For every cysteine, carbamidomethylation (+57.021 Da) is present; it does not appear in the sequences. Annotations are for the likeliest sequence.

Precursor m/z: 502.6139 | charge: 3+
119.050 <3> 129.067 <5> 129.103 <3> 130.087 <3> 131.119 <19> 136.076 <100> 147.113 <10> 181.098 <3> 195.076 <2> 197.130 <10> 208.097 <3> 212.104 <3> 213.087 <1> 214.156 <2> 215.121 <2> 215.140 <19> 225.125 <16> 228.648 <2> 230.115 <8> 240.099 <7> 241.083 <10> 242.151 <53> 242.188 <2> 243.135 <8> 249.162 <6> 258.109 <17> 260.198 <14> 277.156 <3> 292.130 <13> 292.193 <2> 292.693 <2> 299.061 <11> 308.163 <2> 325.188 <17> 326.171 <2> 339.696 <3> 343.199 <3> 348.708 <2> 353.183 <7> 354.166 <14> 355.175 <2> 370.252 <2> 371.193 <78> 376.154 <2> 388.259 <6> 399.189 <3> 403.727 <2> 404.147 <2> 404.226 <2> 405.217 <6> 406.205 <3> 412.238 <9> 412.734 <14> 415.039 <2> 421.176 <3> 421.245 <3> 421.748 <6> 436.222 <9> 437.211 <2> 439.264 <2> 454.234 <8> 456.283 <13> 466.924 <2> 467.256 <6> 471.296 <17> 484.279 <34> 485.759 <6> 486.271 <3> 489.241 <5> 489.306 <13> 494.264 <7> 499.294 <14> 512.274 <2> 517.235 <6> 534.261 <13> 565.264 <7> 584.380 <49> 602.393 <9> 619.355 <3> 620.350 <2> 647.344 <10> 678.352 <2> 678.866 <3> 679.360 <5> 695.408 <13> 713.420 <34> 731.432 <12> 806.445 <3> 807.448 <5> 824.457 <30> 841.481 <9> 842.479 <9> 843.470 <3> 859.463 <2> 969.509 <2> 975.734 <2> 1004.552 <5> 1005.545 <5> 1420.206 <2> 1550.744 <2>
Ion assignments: y1 147.113 | y2 260.198 | y3 388.259 | y4 489.306 | y5 602.393 | y6 731.432 | b2 242.151 | b3 371.193 | b4 484.279 | b5 647.344 | y1-H2O 129.103 | y1-NH3 130.087 | y2-H2O 242.188 | y4-H2O 471.296 | y5-H2O 584.380 | y5-H2O(2+) 292.693 | y6-H2O 713.420 | y7-H2O 841.481 | y7-H2O(2+) 421.245 | y8-H2O 1004.552 | b2-NH3 225.125 | b3-H2O 353.183 | b3-NH3 354.166 | b4-NH3 467.256 | a2 214.156 | a3 343.199 | a4 456.283 | LT-H2O internal 197.130 | TQ-H2O internal 212.104 | LT internal 215.140 | TQ internal 230.115 | QE-H2O internal 240.099 | EI internal 243.135 | IY-CO internal 249.162 | QE internal 258.109 | IY internal 277.156 | YQ internal 292.130 | IYQ internal 405.217 | YQE internal 421.176 | QEIY internal 534.261 | Imm-Y 136.076 | y7-H2O isotope 842.479
Proposed peptides:
#1 LQEIYQELTQLK | very high
Elemental formula: C68H112N16O22
Theoretical neutral mass: 1504.8137 Da
Bond coverage: 10 of 11
Order not shown by the fragments: L1-Q2

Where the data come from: Sample species: Homo sapiens. Proteolysis: trypsin. Fragmentation type: HCD.